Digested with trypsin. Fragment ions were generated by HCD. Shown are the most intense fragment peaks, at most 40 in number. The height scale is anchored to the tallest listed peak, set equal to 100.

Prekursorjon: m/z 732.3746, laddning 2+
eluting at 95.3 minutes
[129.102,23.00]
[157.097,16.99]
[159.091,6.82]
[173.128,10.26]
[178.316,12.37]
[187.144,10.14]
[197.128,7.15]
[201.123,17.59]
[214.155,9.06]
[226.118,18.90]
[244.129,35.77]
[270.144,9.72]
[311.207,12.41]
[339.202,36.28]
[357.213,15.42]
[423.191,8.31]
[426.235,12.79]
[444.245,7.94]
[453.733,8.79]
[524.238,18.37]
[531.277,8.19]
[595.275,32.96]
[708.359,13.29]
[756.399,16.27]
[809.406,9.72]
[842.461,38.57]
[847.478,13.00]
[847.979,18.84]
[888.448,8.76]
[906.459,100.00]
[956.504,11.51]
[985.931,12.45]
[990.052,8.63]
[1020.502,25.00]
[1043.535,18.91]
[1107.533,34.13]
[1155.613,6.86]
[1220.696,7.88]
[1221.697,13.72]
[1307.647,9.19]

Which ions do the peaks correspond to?
a1+	129.102
b1+	157.097
int SL-CO	173.128
int SL	201.123
b2-H2O+	226.118
b2+	244.129
b3-H2O+	339.202
b3+	357.213
y3+	423.191
b4-H2O+	426.235
b4+	444.245
y8++	453.733
y4+	524.238
y5-CH4SO+	531.277
y5+	595.275
y6+	708.359
y7+	809.406
y8-CH4SO+	842.461
y8-H2O+	888.448
y8+	906.459
y9-CH4SO+	956.504
y9+	1020.502
y10-CH4SO+	1043.535
y10+	1107.533
y12+	1307.647

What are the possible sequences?
(carb)-LSLSNPTIATM(ox)EK
ID confidence: highly likely
Not ruled out: none

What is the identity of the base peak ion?
The peak at m/z 906.459 belongs to y8+, i.e. the last 8 residues (PTIATMEK), charge 1+.

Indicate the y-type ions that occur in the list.
y3, y4, y5, y6, y7, y8, y9, y10 and y12.

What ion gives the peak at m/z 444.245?
The identity of the m/z 444.245 peak is b4+: the first 4 residues (LSLS), charge 1+.

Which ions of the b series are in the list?
b1, b2, b3 and b4.